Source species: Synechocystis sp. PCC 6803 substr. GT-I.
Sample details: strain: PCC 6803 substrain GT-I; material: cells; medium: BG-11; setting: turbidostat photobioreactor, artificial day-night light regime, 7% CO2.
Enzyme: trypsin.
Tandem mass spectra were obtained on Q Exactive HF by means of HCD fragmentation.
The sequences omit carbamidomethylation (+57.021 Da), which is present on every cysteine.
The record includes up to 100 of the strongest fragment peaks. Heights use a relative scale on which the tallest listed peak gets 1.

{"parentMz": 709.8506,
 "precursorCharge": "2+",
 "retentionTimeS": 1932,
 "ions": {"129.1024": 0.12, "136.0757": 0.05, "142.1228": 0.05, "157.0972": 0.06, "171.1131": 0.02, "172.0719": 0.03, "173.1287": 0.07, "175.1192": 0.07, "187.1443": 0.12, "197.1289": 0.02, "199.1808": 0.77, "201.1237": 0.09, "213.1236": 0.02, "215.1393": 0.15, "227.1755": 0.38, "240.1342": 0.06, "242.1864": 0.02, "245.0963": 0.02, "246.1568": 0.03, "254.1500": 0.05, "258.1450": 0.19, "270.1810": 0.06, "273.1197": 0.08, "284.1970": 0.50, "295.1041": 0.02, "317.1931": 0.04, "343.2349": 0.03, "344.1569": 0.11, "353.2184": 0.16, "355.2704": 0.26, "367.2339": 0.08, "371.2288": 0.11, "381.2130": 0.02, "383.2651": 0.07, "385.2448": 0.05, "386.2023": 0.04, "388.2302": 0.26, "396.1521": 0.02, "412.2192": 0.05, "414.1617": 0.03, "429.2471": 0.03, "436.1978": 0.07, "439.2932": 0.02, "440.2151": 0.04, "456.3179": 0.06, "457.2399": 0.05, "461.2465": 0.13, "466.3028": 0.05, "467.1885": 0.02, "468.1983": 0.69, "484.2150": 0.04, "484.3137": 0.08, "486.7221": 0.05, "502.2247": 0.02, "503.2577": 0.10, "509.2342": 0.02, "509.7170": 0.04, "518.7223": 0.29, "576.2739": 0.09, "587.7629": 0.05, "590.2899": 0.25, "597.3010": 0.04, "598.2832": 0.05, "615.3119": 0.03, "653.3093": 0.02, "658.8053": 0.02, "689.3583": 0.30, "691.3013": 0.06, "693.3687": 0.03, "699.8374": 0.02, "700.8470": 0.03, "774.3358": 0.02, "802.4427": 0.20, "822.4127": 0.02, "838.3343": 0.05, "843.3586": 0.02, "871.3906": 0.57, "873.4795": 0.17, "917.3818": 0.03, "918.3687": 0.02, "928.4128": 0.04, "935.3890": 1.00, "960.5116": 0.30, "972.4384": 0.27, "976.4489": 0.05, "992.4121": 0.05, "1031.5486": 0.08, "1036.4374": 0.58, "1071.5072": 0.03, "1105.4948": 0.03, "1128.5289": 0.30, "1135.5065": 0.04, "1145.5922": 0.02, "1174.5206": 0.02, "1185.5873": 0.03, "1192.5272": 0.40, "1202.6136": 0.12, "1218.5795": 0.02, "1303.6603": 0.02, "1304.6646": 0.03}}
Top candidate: LIGVTPM[Oxidation]DDSQAR
ID confidence: very high
Lower-ranked matches: none close
Mods: oxidation on M7 | Elemental formula: C58H99N17O22S | Theoretical neutral mass: 1417.6871 Da | Error: -0.3 ppm | Bonds covered: 11 of 12 | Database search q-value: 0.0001 | From protein: Glutamine--fructose-6-phosphate aminotransferase [isomerizing] (glmS, P72720) | Location: 566-578 | Taxon: Synechocystis sp. | Observed mass: 1417.687 Da
Fragment matches: int. GV-28 at 129.1024 | int. GV at 157.0972 | int. IG at 171.1131 | int. VT-28 at 173.1287 | y1 at 175.1192 | a2 at 199.1808 | int. VT at 201.1237 | b2 at 227.1755 | int. GVT-18 at 240.1342 | int. PM[Oxidation] at 245.0963 | y2 at 246.1568 | int. GVT at 258.1450 | int. IGV at 270.1810 | b3 at 284.1970 | a4 at 355.2704 | int. IGVT at 371.2288 | b4 at 383.2651 | y8-64^2+ at 436.1978 | a5 at 456.3179 | y4 at 461.2465 | b5-18 at 466.3028 | y8^2+ at 468.1983 | b5 at 484.3137 | y9-64^2+ at 486.7221 | y9-18^2+ at 509.7170 | y9^2+ at 518.7223 | y5 at 576.2739 | y11-18^2+ at 587.7629 | y12^2+ at 653.3093 | y6 at 691.3013 | p-18^2+ at 700.8470 | y7-64 at 774.3358 | y7 at 838.3343 | y8-64 at 871.3906 | y8-18 at 917.3818 | y8-17 at 918.3687 | y8 at 935.3890 | y9-64 at 972.4384 | y9 at 1036.4374 | y10-64 at 1071.5072 | y11-64 at 1128.5289 | y10 at 1135.5065 | y11-18 at 1174.5206 | y11 at 1192.5272